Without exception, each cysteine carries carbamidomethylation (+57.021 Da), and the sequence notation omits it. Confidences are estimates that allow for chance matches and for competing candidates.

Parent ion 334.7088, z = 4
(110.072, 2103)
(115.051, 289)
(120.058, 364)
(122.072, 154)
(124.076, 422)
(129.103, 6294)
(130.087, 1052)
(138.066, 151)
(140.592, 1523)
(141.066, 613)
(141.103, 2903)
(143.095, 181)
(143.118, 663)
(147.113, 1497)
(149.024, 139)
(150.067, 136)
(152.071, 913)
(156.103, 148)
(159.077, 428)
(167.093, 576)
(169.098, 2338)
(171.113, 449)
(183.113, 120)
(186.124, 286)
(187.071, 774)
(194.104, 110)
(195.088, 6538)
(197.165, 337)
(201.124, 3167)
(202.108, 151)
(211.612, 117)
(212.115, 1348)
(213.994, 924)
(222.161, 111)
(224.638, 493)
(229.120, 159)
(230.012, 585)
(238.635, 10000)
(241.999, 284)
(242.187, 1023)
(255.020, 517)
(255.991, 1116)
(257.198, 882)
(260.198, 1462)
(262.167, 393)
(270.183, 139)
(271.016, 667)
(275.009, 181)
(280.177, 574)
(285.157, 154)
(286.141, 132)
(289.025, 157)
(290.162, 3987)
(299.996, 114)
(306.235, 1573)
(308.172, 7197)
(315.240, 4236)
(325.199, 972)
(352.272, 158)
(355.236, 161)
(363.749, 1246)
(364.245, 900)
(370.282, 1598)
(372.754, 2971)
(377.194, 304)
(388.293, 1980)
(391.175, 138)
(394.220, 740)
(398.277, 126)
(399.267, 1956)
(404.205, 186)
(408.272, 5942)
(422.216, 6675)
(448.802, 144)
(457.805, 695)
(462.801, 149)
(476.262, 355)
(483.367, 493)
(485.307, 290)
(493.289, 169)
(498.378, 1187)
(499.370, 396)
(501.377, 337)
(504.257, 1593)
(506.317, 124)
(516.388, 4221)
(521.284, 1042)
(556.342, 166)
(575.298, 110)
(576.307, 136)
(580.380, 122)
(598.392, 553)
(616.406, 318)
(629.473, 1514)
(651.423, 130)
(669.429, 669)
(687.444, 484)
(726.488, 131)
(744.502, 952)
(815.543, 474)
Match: HGINVADIKKLK
Confidence: 0.99
Mods: none
Elemental formula: C60H106N18O16
Theoretical neutral mass: 1334.8034 Da
Precursor mass error: +2.0 ppm
Share of listed intensity explained: 69%
Bond coverage: 10 of 11
Protein: Meiotic recombination protein DMC1/LIM15 homolog (DMC1, Q14565)
Observed mass: 1334.806 Da
Order taken from the database: H1-G2
Identified fragments: b3 = 308.172; b4 = 422.216; b2 = 195.088; y1-H2O = 129.103; y7++ = 408.272; y5++ = 315.240; y4 = 516.388; b3-H2O = 290.162; int DI-CO = 201.124; y6++ = 372.754; H immonium = 110.072; y3 = 388.293; y7-H2O++ = 399.267; y3-H2O = 370.282; b5-NH3 = 504.257; y5 = 629.473; y1 = 147.113; y2 = 260.198; y6-H2O++ = 363.749; y4-H2O = 498.378; y1-NH3 = 130.087; b5 = 521.284; y2-H2O = 242.187; y6 = 744.502; int KK = 257.198; int AD = 187.071; a4 = 394.220; y8++ = 457.805; int GI-CO = 143.118; a2 = 167.093; a3 = 280.177; int IKKL = 483.367; y7 = 815.543; int GI = 171.113; int AD-CO = 159.077; int DIKK = 485.307; b4-H2O = 404.205; a5 = 493.289; int DI = 229.120; int GIN = 285.157; y8-H2O++ = 448.802; int VAD = 286.141; y6-H2O = 726.488; y9-NH3++ = 506.317; b4++ = 211.612; b6-NH3 = 575.298

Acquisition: In terms of species, the sample is from Homo sapiens. Proteins were proteolysed with trypsin. Fragmentation = HCD.